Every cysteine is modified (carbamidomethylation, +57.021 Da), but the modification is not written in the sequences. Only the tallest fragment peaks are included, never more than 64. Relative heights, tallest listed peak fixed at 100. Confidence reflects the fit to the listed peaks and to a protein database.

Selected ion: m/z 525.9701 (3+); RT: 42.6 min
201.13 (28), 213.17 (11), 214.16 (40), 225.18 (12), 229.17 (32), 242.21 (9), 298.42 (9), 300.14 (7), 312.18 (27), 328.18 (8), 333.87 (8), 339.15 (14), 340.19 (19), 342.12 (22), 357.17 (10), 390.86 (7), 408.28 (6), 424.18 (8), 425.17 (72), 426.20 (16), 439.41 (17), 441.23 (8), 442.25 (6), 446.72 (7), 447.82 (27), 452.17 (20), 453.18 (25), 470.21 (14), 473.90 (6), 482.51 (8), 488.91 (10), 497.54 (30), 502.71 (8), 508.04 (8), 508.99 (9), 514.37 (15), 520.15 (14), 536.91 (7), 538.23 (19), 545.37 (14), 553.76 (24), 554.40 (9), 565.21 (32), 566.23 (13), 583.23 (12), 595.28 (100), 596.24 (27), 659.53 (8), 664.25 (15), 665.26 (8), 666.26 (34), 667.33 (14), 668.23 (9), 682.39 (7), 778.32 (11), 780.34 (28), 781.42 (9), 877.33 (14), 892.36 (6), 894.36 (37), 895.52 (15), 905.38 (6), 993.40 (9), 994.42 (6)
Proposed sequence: QIDILVNNAGIIHR 99%
Monoisotopic mass: 1574.8893 Da; Error: -0.5 ppm; Explained intensity: 66%; Bonds covered: 10 of 13; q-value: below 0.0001; Protein's organism: Bacillus subtilis; Observed mass: 1574.888 Da; Stretches of unproven order: Q1-D3, H13-R14
Ions assigned:
312.18 → y(2)
425.17 → y(3)
213.17 → y(3)(2+)
538.23 → y(4)
595.28 → y(5)
666.26 → y(6)
780.34 → y(7)
390.86 → y(7)(2+)
894.36 → y(8)
447.82 → y(8)(2+)
993.40 → y(9)
497.54 → y(9)(2+)
553.76 → y(10)(2+)
357.17 → b(3)
470.21 → b(4)
583.23 → b(5)
682.39 → b(6)
877.33 → y(8)-NH3
339.15 → b(3)-H2O
452.17 → b(4)-H2O
453.18 → b(4)-NH3
565.21 → b(5)-H2O
778.32 → b(7)-H2O
892.36 → b(8)-H2O
446.72 → b(8)-H2O(2+)
214.16 → a(2)
426.20 → y(3) M+1
596.24 → y(5) M+1
667.33 → y(6) M+1
781.42 → y(7) M+1
895.52 → y(8) M+1
994.42 → y(9) M+1

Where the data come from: This sample is of Bacillus subtilis subsp. subtilis NCIB 3610 = ATCC 6051 = DSM 10 origin. The sample: strain: NCIB 3610; material: pellicle biofilm cells; time: 32 h. The proteins had been digested by trypsin. For these spectra the fragmentation method was HCD. Fragments were measured at unit resolution, so match them within 0.5 m/z.